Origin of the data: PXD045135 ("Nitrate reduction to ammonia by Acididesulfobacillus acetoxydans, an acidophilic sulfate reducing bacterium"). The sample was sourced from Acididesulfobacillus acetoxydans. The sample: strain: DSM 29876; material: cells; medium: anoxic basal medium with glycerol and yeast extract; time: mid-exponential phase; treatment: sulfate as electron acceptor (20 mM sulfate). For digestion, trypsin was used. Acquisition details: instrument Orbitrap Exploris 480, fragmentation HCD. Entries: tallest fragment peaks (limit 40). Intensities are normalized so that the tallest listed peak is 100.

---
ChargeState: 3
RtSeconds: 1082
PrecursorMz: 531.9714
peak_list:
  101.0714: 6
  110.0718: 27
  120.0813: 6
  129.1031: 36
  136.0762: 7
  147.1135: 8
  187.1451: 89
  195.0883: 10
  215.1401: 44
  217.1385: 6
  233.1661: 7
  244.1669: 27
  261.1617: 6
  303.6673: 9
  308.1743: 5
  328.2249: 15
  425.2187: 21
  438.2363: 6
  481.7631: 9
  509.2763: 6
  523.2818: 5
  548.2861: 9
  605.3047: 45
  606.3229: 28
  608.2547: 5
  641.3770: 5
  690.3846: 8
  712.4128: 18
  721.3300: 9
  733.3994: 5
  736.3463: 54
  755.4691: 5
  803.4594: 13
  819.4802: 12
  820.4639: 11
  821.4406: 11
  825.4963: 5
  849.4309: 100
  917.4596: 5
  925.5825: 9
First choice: KFLDQHIAQIQPR
P(correct): 90%
Modified residues: none; Chemical formula: C72H116N22O19; Cleavages seen: 4 of 12; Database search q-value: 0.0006; Protein match: DNA replication and repair protein RecF (recF, A0A8S0WL47); Location: 130-142; Taxon: Acididesulfobacillus acetoxydans; Order not shown by the fragments: F2-H6, Q9-R13
Labelled peaks:
| m/z | ion |
|---|---|
| 101.0714 | Imm-Q |
| 110.0718 | Imm-H |
| 120.0813 | Imm-F |
| 641.3770 | y5 |
| 712.4128 | y6 |
| 733.3994 | y12^2+ |
| 825.4963 | y7 |